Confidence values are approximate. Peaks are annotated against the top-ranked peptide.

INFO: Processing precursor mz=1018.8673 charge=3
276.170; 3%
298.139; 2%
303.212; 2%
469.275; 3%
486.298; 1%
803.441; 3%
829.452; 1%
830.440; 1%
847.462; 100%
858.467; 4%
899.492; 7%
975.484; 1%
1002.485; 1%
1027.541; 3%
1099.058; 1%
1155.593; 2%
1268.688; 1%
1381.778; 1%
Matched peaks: y8 (899.492), b8 (858.467), y9 (1027.541), y10 (1155.593), y2 (303.212), y11 (1268.688), y20 2+ (1099.058), y12 (1381.778)
Top candidate: ATFKPEALPC(+57.02)TLSAGELIQQPIEAADRK
Conf.: high, 90%
Other contenders: -
Modified residues: carbamidomethylation on C10; Calculated monoisotopic mass: 3053.5856 Da; Intensity explained: 15%; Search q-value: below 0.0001; From protein: Diaminopimelate epimerase (dapF, A0A0K2G7Y1); Protein positions: 126-153; Observed mass: 3053.580 Da; Residues the ladder does not order: A1-L8, P9-E16, P21-D26, R27-K28

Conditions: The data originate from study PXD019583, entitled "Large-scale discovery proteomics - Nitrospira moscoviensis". Species sampled: Nitrospira moscoviensis. Sample conditions: run type: fraction series; strain: M-1; genome: NZ_CP011801.1; material: cells; medium: NOB mineral salts medium with nitrite; setting: membrane bioreactor, steady state; extract: soluble protein fraction, high pH reversed-phase fractionated; fraction: high pH fraction 6. The sample was digested using trypsin. Acquisition instrument: Q Exactive.